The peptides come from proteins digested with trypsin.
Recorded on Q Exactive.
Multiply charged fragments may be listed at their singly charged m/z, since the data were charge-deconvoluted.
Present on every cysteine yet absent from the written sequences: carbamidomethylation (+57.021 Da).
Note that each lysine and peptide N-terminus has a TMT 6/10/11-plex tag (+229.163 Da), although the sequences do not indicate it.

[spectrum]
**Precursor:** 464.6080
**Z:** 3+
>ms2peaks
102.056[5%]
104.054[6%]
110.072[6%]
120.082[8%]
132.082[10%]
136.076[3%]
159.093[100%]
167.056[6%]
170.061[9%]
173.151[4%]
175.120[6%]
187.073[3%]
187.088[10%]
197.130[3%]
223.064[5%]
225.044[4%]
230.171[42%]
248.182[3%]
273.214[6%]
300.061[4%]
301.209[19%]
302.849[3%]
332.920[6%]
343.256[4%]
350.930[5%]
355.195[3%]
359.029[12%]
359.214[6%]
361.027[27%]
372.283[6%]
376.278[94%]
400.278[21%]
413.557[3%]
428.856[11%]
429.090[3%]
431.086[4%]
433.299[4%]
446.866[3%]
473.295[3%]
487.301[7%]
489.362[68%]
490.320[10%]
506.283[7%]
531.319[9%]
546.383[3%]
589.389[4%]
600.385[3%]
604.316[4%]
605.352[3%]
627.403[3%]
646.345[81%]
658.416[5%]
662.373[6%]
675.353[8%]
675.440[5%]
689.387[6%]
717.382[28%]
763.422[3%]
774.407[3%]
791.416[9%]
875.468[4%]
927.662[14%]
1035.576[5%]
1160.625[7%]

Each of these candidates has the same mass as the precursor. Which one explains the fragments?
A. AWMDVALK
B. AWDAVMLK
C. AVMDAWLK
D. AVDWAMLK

C: AVMDAWLK. b and y ions with a match: 3 for A, 3 for B, 8 for C and 4 for D.

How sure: 99%
Assignments:
  376.28 y(1)
  489.36 y(2)
  675.44 y(3)
  301.21 b(1)
  400.28 b(2)
  531.32 b(3)
  646.35 b(4)
  717.38 b(5)
  658.42 y(3)-NH3
  273.21 a(1)
  372.28 a(2)
  689.39 a(5)
  187.07 DA internal
  104.05 imm. M
  159.09 imm. W
  230.17 cleaved tag